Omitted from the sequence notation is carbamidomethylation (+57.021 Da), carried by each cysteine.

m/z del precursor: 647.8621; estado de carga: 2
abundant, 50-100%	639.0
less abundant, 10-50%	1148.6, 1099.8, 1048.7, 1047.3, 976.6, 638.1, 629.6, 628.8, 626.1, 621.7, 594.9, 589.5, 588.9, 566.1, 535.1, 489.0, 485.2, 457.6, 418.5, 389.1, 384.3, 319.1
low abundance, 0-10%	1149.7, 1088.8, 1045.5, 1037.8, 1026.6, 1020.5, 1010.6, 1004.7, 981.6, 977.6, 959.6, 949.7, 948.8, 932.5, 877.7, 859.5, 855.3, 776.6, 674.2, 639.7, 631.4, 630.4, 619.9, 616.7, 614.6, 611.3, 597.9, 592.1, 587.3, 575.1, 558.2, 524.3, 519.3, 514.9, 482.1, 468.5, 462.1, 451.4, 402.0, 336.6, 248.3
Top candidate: TRYNIQTVATK, 99%
Elemental formula: C56H95N17O18 | Monoisotopic mass: 1293.7041 Da | Precursor mass error: +4.3 ppm | Bond coverage: 4 of 10 | Protein match: phosphoglucomutase (alpha-D-glucose-1,6-bisphosphate-dependent) (M408DRAFT_21063, A0A0C3BK44) | Residues whose order the peaks leave open: T1-N4, I5-V8
Peak annotations: y2 at 248.3, y3 at 319.1, b8(2+) at 489.0, b9(2+) at 524.3, b4 at 535.1, prec-H2O(2+) at 639.0, b7-H2O at 859.5, b8-NH3 at 959.6, b8 at 976.6, b8 13C at 977.6, y9-NH3 at 1020.5, b9 at 1047.3, b10 at 1148.6, b10 13C at 1149.7

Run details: The sample was sourced from Serendipita vermifera MAFF 305830. Sample conditions: method: 2D LC-MS/MS, LTQ Orbitrap. Proteins were proteolysed with trypsin. Low-resolution MS/MS; allow 0.5 m/z on fragment masses.